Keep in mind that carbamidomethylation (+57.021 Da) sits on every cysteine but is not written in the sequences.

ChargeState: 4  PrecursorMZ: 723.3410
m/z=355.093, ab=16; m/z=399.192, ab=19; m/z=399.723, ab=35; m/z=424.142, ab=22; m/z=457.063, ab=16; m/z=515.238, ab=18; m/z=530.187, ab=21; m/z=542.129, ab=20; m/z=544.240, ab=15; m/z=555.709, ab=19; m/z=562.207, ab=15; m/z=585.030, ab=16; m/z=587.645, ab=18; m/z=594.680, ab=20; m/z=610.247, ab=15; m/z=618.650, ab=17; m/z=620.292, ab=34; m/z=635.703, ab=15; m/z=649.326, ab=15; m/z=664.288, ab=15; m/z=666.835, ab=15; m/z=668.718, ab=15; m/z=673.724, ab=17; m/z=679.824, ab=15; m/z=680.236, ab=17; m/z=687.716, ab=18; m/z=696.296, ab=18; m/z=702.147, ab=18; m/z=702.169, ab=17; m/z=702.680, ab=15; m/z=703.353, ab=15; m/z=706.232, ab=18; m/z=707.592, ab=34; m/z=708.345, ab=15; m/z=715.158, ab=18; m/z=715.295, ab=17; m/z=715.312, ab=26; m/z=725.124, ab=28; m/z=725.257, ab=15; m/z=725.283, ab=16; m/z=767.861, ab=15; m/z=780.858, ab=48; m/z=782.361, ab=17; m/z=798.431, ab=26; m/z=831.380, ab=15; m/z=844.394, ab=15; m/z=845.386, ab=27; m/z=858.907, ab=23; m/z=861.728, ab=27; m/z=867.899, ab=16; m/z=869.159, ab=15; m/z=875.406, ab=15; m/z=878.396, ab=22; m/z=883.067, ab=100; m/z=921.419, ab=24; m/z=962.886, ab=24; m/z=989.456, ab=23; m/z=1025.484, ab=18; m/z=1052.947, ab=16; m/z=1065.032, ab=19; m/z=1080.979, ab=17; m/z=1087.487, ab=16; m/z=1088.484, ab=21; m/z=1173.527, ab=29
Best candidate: KGSSGKPGVGPDGDFSSPGSGHYM[Oxidation]LLDPK
Confidence: good
Mods: oxidation on M24
Elemental formula: C125H192N34O43S
Error: -8.8 ppm
Intensity explained: 28%
Bonds covered: 7 of 28
Measured neutral mass: 2889.335 Da
Assignments: 1173.527 y23 2+; 844.394 y25 3+ +GK; 921.419 y28 3+ +GSS; 798.431 b9; 399.723 b9 2+; 620.292 b14 2+; 780.858 b17 2+ +FSS; 883.067 b27 3+; 1087.487 y21-H2O 2+; 399.192 b5-H2O; 989.456 b22-H2O 2+

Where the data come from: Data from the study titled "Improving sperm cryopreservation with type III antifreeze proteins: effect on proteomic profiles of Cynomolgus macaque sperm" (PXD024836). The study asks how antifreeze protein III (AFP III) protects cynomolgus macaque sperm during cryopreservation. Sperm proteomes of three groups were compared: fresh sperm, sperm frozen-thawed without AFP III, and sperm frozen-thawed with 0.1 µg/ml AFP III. The sample: organism: Macaca fascicularis; material: sperm. Digestion: trypsin. Instrument = timsTOF Pro.